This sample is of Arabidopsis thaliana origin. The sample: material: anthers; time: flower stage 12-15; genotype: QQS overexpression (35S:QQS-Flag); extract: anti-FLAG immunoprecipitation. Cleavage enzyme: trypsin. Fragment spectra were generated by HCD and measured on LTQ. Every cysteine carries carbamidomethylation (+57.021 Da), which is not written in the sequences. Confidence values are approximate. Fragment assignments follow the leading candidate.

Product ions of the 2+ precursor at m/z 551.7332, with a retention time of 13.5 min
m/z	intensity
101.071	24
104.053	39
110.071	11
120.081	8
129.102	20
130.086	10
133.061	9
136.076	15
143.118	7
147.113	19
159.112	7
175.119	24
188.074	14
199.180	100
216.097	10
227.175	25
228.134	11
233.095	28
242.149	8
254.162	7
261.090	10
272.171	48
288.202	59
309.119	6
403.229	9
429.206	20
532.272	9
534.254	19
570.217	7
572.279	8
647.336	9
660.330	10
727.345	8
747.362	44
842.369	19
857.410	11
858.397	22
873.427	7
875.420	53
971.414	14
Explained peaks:
104.053,M immonium
233.095,a2
129.102,y1-18
842.369,y7
147.113,y1
136.076,Y immonium
971.414,y8
130.086,y1-17
261.090,b2
727.345,y6
Peptide call: MEDYNTAMK
Match confidence: 0.99
Mods: none
Molecular formula: C45H71N11O17S2
Calculated mass: 1101.4471 Da
Bonds covered: 4 of 8
Neutral mass: 1101.452 Da
Residues the ladder does not order: Y4-M8